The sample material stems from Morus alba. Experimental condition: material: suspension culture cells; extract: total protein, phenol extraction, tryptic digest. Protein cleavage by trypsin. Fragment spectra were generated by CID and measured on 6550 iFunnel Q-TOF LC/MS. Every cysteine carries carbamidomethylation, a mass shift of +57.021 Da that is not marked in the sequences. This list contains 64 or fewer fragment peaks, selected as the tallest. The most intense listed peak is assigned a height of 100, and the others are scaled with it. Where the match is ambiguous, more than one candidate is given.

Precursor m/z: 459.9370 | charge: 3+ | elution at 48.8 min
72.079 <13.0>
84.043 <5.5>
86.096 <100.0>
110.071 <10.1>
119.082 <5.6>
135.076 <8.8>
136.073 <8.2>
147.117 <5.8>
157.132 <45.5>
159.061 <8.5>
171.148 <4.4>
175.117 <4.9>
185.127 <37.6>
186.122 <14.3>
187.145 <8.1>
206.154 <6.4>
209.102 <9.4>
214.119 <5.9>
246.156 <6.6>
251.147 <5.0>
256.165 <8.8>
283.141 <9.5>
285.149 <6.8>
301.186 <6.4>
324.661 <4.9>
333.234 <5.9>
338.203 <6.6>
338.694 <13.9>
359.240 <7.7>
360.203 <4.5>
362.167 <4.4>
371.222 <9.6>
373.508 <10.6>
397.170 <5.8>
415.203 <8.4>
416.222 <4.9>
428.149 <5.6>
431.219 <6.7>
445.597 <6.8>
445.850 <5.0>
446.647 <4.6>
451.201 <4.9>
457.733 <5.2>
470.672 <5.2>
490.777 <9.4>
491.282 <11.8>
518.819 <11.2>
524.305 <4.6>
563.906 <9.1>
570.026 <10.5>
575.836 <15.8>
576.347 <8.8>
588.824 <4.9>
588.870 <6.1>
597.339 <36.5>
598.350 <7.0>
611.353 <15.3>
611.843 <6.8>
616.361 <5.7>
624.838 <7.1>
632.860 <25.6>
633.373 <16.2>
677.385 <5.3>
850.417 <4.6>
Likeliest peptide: LANVLHAK(carb)ELAR (80%)
Measured neutral mass: 1376.789 Da
Annotation:
72.079: immonium V
86.096: immonium L/I
110.071: immonium H
157.132: a2
175.117: y1
185.127: b2
186.122: internal NV-28
209.102: internal HA
214.119: internal NV
246.156: y2
251.147: internal LH
359.240: y3
490.777: y8^2
588.824: y10-17^2
597.339: y10^2
632.860: y11^2